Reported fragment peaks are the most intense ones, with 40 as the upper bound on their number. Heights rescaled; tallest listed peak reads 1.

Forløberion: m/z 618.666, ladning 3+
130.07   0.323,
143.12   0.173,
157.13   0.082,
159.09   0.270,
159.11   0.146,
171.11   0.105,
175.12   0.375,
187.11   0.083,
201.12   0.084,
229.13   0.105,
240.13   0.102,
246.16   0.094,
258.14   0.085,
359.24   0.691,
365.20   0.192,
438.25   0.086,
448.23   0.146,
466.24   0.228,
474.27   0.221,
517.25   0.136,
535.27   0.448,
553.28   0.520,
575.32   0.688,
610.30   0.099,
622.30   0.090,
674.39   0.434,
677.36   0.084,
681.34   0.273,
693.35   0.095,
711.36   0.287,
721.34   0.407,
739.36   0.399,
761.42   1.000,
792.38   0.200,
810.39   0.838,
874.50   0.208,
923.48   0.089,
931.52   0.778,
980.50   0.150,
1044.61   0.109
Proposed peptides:
#1 [+144.1021]-GYTSWAIGLSVTDLAR [0.99]
Modified residues: an iTRAQ 4-plex tag on the N-terminus | Molecular formula: C81[13C]3H132N21[15N]O25 | Calculated monoisotopic mass: 1852.9805 Da | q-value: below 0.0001 | Protein: L-lactate dehydrogenase C chain (Ldhc, P00342) | Location: 246-261 | Organism: Mus musculus | Measured neutral mass: 1852.976 Da | Order not fixed by the main ion series: G1-Y2
Fragment assignments: [(143.12, "internal IG-CO"), (159.09, "W immonium"), (159.11, "internal SV-CO"), (171.11, "internal IG"), (175.12, "y1"), (187.11, "internal SV"), (201.12, "internal LS"), (229.13, "y2-NH3"), (240.13, "internal GLS-H2O"), (246.16, "y2"), (258.14, "internal GLS"), (359.24, "y3"), (365.20, "b2"), (438.25, "a3"), (448.23, "b3-H2O"), (466.24, "b3"), (474.27, "y4"), (535.27, "b4-H2O"), (553.28, "b4"), (575.32, "y5"), (674.39, "y6"), (711.36, "a5"), (721.34, "b5-H2O"), (739.36, "b5"), (761.42, "y7"), (792.38, "b6-H2O"), (810.39, "b6"), (874.50, "y8"), (923.48, "b7"), (931.52, "y9"), (980.50, "b8"), (1044.61, "y10")]

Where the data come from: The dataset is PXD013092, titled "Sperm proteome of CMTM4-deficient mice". The origin of the sample is Mus musculus. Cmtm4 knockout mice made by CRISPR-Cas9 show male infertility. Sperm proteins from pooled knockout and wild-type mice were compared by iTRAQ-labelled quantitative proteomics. Sample conditions: material: sperm; itraq mix: Cmtm4 knockout and wild type. The digesting enzyme was trypsin. Measured on Q Exactive.